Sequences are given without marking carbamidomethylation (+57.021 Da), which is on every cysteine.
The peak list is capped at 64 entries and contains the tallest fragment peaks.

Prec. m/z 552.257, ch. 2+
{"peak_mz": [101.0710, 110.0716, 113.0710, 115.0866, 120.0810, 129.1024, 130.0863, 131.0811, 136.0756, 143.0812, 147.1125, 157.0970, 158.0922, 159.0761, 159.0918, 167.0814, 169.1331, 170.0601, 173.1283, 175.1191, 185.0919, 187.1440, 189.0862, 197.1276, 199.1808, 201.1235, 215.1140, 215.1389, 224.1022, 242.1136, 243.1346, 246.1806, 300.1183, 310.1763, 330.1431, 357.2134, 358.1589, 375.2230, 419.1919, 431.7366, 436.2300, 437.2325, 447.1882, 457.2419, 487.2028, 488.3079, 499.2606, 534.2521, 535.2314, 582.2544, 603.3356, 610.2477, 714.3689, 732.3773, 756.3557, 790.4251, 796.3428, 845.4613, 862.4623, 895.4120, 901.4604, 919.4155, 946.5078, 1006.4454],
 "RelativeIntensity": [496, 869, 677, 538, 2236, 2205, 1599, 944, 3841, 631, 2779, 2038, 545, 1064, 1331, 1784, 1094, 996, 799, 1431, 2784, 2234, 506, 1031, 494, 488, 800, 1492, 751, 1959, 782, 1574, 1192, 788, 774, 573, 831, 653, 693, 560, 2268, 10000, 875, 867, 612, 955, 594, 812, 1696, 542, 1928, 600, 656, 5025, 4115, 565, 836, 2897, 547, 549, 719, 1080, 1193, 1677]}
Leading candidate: PSYPSDFYK [99%]
Mods: none; Formula: C53H70N10O16; Cleavages seen: 6 of 8; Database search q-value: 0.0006; Order not fixed by the main ion series: P4-D6
What each peak is: 147.11 [y1], 310.18 [y2], 457.24 [y3], 756.36 [y6], 919.42 [y7], 1006.45 [y8], 185.09 [b2], 129.10 [y1-H2O], 130.09 [y1-NH3], 167.08 [b2-H2O], 330.14 [b3-H2O], 157.10 [a2], 300.12 [int PSD], 447.19 [int PSDF], 610.25 [int PSDFY], 120.08 [immonium F], 136.08 [immonium Y]

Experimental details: The enzyme used for digestion was trypsin. Fragmentation used: HCD.